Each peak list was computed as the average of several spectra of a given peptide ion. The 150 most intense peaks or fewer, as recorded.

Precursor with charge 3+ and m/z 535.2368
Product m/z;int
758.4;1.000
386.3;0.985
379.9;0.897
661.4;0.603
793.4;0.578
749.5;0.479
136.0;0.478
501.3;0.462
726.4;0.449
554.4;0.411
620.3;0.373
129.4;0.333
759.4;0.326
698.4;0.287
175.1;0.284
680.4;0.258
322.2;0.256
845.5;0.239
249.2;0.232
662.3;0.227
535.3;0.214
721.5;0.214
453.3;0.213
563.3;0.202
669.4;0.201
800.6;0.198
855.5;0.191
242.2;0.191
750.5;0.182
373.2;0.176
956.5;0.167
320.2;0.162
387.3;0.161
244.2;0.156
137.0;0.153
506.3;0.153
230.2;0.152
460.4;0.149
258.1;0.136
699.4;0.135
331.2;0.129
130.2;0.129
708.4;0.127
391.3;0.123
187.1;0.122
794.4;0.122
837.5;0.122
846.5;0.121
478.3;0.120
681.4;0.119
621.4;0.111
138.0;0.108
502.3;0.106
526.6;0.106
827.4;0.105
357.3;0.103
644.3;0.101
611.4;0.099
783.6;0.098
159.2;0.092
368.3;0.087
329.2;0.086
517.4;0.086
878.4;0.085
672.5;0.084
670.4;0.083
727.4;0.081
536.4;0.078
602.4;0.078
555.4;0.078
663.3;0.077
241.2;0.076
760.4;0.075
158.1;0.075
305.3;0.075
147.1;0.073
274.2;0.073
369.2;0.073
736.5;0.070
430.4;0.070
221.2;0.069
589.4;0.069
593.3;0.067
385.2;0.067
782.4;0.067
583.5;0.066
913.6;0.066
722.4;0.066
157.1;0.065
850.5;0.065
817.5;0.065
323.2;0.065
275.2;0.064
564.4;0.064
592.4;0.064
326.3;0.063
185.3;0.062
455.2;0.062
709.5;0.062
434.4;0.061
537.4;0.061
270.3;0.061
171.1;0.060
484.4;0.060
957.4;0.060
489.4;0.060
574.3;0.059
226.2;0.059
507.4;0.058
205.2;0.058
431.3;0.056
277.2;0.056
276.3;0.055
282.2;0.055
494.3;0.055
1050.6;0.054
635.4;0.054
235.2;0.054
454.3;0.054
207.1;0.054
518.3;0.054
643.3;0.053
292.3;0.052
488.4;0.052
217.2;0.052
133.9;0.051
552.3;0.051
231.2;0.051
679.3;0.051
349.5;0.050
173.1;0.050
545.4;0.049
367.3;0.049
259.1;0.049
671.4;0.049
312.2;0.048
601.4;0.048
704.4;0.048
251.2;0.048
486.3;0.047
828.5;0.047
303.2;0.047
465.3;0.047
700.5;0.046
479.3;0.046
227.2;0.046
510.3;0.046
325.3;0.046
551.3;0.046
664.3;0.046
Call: RYWGGEEGDTMFR, probability 99%
Mods: none; Residues whose order the peaks leave open: R1-Y2
Annotated peaks: b6 (749.5) | imm Y (136.0) | y6 (726.4) | y4 (554.4) | b5 (620.3) | y1 (175.1) | y2 (322.2) | y3 (453.3) | b4 (563.3) | y5 (669.4) | y7 (855.5) | b6 isotope (750.5) | b2 (320.2) | b3 (506.3) | a3 (478.3) | b5 isotope (621.4) | imm W (159.2) | b7 (878.4) | y5 isotope (670.4) | y6 isotope (727.4) | b5-18 (602.4) | y4 isotope (555.4) | b4 isotope (564.4) | b3-17 (489.4) | b3 isotope (507.4) | y3 isotope (454.3) | a2 (292.3) | b3-18 (488.4) | b2-17 (303.2)

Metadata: Species of origin: Zea mays. The spectra were recorded with HCD fragmentation. The fragment scans are low resolution (about ±0.5 m/z).